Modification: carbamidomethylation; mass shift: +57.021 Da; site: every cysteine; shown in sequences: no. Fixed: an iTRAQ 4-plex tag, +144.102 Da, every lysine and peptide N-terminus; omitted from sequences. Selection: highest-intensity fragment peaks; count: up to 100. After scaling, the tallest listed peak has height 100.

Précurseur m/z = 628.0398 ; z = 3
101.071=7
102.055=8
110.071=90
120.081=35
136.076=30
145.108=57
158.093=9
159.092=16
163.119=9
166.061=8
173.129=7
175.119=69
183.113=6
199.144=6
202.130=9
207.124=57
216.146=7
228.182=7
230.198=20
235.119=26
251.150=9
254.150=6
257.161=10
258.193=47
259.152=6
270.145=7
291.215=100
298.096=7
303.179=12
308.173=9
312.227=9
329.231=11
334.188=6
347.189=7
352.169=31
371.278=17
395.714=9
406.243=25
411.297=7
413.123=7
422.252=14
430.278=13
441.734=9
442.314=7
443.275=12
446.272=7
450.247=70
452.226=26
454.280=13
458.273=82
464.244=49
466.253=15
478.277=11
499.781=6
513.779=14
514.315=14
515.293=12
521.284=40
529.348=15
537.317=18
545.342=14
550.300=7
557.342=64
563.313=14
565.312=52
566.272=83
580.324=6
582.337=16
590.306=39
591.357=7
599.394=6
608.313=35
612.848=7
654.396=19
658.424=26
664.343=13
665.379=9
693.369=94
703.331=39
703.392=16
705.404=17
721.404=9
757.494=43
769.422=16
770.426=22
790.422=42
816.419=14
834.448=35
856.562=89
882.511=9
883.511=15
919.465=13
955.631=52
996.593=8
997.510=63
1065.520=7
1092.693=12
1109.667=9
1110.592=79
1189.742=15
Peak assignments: y1 +R (175.119), y4 +ATV (446.272), y5 +V (545.342), y6 +L (658.424), y7 +V (757.494), y8 +V (856.562), y9 +V (955.631), y10 +H (1092.693), y11 +P (1189.742), b1 +Y (308.173), b3 +SG (452.226), b4 +L (565.312), b5 +Q (693.369), b6 +P (790.422), b7++ +H (464.244), b8++ +V (513.779), b9++ +V (563.313), b10++ +V (612.848), y1-NH3 (158.093), y2-NH3 (257.161), a4 (537.317), a5 (665.379), int(VVL) (312.227), int(PHV) (334.188), int(VVVL) (411.297), Imm-Q (101.071), Imm-H (110.071), Imm-Y (136.076), whole tag (145.108)
Proposed peptide: YSGLQPHVVVLVATVR [confident, 99%]
Elemental formula: C84[13C]3H144N23[15N]O22
Explained intensity: 37%
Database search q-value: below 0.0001
Organism: Mus musculus
Precursor neutral mass: 1881.098 Da

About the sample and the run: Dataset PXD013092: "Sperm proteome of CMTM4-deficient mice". This sample is of Mus musculus origin. Sample details: material: sperm; itraq mix: Cmtm4 knockout and wild type. Protease: trypsin. Tandem mass spectra were obtained on Q Exactive.